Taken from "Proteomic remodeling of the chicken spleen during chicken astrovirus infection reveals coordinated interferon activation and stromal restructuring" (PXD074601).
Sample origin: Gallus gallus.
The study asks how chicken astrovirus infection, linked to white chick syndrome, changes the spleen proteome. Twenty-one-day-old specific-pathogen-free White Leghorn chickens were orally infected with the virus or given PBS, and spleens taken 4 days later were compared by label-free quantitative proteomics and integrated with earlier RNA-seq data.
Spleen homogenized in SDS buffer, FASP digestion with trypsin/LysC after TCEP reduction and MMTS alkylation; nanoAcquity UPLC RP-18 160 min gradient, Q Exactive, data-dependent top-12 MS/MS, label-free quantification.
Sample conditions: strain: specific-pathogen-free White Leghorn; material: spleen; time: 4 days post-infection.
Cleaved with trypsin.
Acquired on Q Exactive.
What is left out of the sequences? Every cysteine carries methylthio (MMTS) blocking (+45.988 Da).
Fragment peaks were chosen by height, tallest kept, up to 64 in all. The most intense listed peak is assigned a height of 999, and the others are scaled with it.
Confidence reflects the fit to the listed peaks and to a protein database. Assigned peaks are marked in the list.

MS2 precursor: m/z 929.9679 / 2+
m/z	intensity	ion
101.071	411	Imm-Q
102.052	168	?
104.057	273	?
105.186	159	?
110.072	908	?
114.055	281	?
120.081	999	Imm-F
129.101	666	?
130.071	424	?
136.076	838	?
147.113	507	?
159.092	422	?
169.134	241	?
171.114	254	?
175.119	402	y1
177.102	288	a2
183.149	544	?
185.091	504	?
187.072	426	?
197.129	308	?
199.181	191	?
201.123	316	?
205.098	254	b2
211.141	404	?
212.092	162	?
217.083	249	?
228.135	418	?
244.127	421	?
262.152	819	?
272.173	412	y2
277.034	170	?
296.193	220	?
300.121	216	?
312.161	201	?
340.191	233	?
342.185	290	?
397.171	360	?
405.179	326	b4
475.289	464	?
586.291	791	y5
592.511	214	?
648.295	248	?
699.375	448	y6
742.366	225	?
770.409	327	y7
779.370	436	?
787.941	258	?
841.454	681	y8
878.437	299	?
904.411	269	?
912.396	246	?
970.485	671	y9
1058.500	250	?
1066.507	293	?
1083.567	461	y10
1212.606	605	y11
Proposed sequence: GFEALEELEAALGEQPR, probability 90%
Modified residues: none; Elemental formula: C81H127N21O29; Theoretical neutral mass: 1857.9109 Da; Bond coverage: 11 of 16; From protein: Protein mono-ADP-ribosyltransferase PARP3 (PARP3, E1BSI0); Order not shown by the fragments: G1-F2, E3-A4, L5-E6, G13-Q15